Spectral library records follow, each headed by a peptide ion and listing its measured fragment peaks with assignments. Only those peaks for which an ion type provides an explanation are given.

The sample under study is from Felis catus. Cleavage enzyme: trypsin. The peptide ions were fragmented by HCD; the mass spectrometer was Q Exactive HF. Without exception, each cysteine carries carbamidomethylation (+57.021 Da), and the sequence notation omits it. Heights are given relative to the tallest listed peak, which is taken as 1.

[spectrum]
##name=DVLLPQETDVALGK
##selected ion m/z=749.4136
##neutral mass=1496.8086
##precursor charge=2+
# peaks
129.102	0.255 (y1-H2O)
130.087	0.060 (y1-NH3)
147.113	0.128 (y1)
187.108	0.420 (a2)
198.124	0.033 (int PQ-CO)
204.135	0.115 (y2)
215.103	1.000 (b2)
226.119	0.161 (int PQ)
317.219	0.065 (y3)
328.187	0.423 (b3)
355.159	0.129 (int PQE)
388.256	0.086 (y4)
456.210	0.056 (int PQET)
487.324	0.065 (y5)
520.767	0.040 (y10-NH3(2+))
529.281	0.140 (y10(2+))
571.236	0.151 (int PQETD)
602.350	0.041 (y6)
670.305	0.058 (int PQETDV)
703.404	0.055 (y7)
832.446	0.069 (y8)
960.495	0.029 (y9)
1057.553	0.267 (y10)
ID confidence: 99%